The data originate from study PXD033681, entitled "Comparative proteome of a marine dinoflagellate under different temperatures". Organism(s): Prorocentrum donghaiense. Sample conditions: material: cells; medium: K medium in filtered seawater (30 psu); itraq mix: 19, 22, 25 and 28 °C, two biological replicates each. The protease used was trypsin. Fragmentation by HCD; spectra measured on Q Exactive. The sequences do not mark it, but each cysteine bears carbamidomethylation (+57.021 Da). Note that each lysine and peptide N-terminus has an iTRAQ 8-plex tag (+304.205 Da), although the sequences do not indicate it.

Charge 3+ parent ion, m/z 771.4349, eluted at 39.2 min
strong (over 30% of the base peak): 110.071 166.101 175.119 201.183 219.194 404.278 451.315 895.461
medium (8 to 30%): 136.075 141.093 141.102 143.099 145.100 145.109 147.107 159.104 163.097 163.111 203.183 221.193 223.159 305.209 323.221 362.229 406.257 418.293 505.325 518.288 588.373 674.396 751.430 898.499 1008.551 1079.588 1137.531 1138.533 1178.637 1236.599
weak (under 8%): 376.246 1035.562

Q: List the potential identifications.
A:
1. TVTSSDLAVVHFYHK, 0.99

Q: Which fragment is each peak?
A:
110.071 → imm(H)
451.315 → y1
895.461 → b6
305.209 → whole tag
1079.588 → b8
588.373 → y2
751.430 → y3
136.075 → imm(Y)
1178.637 → b9
898.499 → y4
1008.551 → b7
406.257 → b1
518.288 → y5^2+
505.325 → b2
1035.562 → y5

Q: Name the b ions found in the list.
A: b1, b2, b6, b7, b8 and b9.